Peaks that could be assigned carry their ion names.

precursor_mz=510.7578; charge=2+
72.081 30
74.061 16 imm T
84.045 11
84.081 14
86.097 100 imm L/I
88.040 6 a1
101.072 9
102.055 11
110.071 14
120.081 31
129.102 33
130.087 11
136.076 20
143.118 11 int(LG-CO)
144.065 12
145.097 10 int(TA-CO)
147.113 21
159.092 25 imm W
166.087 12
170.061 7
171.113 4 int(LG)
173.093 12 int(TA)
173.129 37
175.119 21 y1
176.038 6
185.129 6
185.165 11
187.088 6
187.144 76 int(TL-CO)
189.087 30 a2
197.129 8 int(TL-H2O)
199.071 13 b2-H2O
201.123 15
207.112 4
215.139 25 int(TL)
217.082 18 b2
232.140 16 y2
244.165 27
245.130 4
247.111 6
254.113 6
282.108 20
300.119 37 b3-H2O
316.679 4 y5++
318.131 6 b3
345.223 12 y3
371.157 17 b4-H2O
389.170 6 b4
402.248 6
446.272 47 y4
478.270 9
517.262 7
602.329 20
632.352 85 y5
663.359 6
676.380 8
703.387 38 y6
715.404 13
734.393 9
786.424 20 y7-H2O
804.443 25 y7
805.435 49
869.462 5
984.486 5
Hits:
- DTTAWTLGR [confident, 99%]
Monoisotopic mass: 1019.5036 Da | Matched intensity: 57% | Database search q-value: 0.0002 | Taxon: Arabidopsis thaliana | Stretches of unproven order: D1-T2

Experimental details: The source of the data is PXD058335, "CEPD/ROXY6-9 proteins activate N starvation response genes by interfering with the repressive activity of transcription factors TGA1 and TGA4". organism=Arabidopsis thaliana. Experimental condition: strain: Col-0; material: root; treatment: biotin 150 µM, 1 h; extract: streptavidin pull-down of biotinylated proteins. The peptides result from digestion with trypsin. The instrument was Q Exactive HF. The peak lists were processed by MaxQuant, which moves fragments of known charge to their 1+ m/z.